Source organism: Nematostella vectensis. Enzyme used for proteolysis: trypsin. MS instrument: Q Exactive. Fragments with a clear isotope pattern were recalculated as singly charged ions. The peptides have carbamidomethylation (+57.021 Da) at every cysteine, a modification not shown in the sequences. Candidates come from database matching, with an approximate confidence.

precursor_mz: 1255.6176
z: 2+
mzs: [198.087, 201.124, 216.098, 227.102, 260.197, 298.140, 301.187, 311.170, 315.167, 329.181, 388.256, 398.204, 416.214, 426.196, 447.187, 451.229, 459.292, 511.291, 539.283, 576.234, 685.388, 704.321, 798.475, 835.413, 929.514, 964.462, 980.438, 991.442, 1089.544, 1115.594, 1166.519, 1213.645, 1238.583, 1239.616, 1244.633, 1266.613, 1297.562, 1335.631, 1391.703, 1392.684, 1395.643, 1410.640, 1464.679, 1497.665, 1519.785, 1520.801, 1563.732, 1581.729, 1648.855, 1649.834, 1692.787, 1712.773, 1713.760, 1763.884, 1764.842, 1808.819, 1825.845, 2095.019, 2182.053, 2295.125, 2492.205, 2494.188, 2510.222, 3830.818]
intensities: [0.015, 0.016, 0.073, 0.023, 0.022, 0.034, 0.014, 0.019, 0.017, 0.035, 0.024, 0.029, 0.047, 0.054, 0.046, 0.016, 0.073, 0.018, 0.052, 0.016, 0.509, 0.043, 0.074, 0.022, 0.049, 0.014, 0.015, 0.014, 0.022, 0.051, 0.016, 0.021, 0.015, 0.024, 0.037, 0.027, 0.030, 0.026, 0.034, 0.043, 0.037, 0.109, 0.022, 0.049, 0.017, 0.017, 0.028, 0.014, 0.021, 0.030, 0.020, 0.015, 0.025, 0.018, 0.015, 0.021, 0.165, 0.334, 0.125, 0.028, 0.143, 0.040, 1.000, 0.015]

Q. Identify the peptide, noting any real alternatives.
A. NTLSPSFDEKFEWMIPEAQLK
ID confidence: 99%

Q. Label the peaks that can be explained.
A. 198.087 b2-H2O; 201.124 internal LS; 216.098 b2; 227.102 internal PE; 260.197 y2; 298.140 internal PEA; 301.187 a3; 311.170 b3-H2O; 329.181 b3; 388.256 y3; 398.204 b4-H2O; 416.214 b4; 426.196 internal PEAQ; 447.187 internal PSFD; 459.292 y4; 539.283 internal PEAQL; 576.234 internal PSFDE; 685.388 y6; 704.321 internal PSFDEK; 798.475 y7; 929.514 y8; 991.442 b9; 1115.594 y9; 1244.633 y10; 1391.703 y11; 1395.643 b12; 1581.729 b13; 1648.855 y13; 1712.773 b14; 1763.884 y14; 1808.819 b15-NH3; 1825.845 b15; 2095.019 y17; 2182.053 y18; 2295.125 y19; 2510.222 p

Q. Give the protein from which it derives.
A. Uncharacterized protein (NEMVEDRAFT_v1g247335, A7STM9), residues 691 to 711.

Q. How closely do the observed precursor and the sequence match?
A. Since the calculated m/z is 1255.6172, the error works out to +0.3 ppm.

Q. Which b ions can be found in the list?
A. b2, b3, b4, b9, b12, b13, b14 and b15.